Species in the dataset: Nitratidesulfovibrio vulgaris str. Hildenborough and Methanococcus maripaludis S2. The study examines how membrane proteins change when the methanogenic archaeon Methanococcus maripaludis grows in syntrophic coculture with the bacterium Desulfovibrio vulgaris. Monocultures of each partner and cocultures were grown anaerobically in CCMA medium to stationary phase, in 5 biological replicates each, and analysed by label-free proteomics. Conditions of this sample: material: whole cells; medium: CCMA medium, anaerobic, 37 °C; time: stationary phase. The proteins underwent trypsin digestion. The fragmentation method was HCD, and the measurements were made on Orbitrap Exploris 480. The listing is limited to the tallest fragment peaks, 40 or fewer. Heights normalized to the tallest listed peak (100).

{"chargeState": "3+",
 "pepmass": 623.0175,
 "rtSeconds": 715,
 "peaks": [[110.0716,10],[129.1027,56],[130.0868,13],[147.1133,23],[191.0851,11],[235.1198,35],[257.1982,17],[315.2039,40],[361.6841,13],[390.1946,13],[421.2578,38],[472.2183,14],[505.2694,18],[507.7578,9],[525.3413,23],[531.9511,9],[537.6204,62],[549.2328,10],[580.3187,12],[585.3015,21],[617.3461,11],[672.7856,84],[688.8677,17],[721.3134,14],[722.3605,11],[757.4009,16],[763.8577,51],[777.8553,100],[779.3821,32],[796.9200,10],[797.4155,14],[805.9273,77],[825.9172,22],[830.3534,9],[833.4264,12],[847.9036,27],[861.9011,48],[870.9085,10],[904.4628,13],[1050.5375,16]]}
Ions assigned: 147.1133 is y1 +K; 472.2183 is y4 +DH[Oxidation]G; 585.3015 is y5 +I; 722.3605 is y6 +H; 361.6841 is y6 2+; 779.3821 is y7 +G; 390.1946 is y7 2+; 1050.5375 is y10 +GTI; 688.8677 is y13 2+ +VNI; 757.4009 is y14 2+ +H; 505.2694 is y14 3+; 805.9273 is y15 2+ +P; 537.6204 is y15 3+; 580.3187 is y16 3+ +K; 257.1982 is b2 +KK; 129.1027 is b2 2+; 130.0868 is y1-NH3; 796.9200 is y15-H2O 2+; 797.4155 is y15-NH3 2+; 617.3461 is parent-NH3 3+; 421.2578 is int. IGHI; 110.0716 is imm. H
Leading candidate: KKPHVNIGTIGHIDH[Oxidation]GK, probability 70%; or other, probability 30%
Observed mass: 1866.031 Da